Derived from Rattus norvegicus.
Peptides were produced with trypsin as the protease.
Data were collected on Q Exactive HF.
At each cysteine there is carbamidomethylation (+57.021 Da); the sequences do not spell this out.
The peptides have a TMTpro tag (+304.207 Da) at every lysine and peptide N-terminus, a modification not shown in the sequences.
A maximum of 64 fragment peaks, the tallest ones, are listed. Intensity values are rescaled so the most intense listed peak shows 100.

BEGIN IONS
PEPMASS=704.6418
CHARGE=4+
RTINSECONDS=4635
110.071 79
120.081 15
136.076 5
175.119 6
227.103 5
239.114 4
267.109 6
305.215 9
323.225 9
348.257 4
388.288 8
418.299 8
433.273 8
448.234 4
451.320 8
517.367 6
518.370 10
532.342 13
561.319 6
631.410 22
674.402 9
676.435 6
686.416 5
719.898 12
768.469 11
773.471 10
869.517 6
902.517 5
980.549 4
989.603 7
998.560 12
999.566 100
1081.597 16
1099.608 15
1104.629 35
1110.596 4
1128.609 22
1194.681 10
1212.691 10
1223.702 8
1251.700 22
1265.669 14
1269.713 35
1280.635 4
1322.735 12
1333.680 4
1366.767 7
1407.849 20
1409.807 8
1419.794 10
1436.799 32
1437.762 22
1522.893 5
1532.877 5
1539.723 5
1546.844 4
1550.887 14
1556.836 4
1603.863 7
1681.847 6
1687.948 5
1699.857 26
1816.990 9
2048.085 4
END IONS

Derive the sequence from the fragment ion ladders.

With a charge of 4+, the precursor at m/z 704.6418 amounts to 2814.538 Da as a neutral molecule.

We read the y series from the C-terminus, starting from water plus a proton (19.018):
y1 175.119: +156.101 = R
y? 448.234: +273.115 = a gap that may be C(+57.02) + L/I, or S + W (this step gives no order)
y? 561.319: +113.085 = L/I
y? 674.402: +113.083 = L/I
y? 773.471: +99.069 = V
y? 902.517: +129.046 = E
y? 999.566: +97.049 = P
y? 1128.609: +129.043 = E
y? 1265.669: +137.060 = H
y? 1546.844: +281.175 = a gap that this step does not resolve
y? 1603.863: +57.019 = G
y? 2048.085: +444.222 = a gap that this step does not resolve
From the final y ion to the whole peptide (MH+): 767.46 = a gap that this step does not resolve

b series, N-terminal residue first, counted from a proton (1.007):
b1 433.273: +432.266 = Q with the terminal +304.21
b2 532.342: +99.069 = V
b3 631.410: +99.068 = V
b4 768.469: +137.059 = H
b5 869.517: +101.048 = T
b6 998.560: +129.043 = E
b7 1099.608: +101.048 = T
b8 1212.691: +113.083 = L/I
b9 1269.713: +57.022 = G
b10 1366.767: +97.054 = P
b12 1550.887: +184.120 = a gap that may be A + L/I (this step gives no order)
b13 1687.948: +137.061 = H
b14 1816.990: +129.042 = E

These singly charged ions give only part of the sequence: QVVHTETLGP[184.120 Da]HEPEVLL[273.115 Da]R. L stands for leucine or isoleucine, which have the same mass.

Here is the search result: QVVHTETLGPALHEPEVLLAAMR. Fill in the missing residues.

AL weighs 184.121, for the gap of 184.120.
AAM weighs 273.115, for the gap of 273.115.
Total: 2814.539 Da calculated, 2814.538 Da from the precursor.

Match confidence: 0.99
Ions assigned:
y9: 999.57
H immonium: 110.07
b9: 1269.71
b3: 631.41
b9-H2O: 1251.70
y10: 1128.61
b7-H2O: 1081.60
b7: 1099.61
y11: 1265.67
b12: 1550.89
b2: 532.34
b6: 998.56
b4: 768.47
y7: 773.47
b8-H2O: 1194.68
b11-H2O: 1419.79
b8: 1212.69
b14: 1816.99
y6: 674.40
whole tag: 305.22
b1: 433.27
y15: 1603.86
b10: 1366.77
int(HE): 267.11
y5: 561.32
y1: 175.12
b5: 869.52
b13: 1687.95
b12-H2O: 1532.88
a12: 1522.89
y8: 902.52
int(EP): 227.10
y4: 448.23
y19: 2048.09
int(HT): 239.11
y14: 1546.84
b6-H2O: 980.55
y10-H2O: 1110.60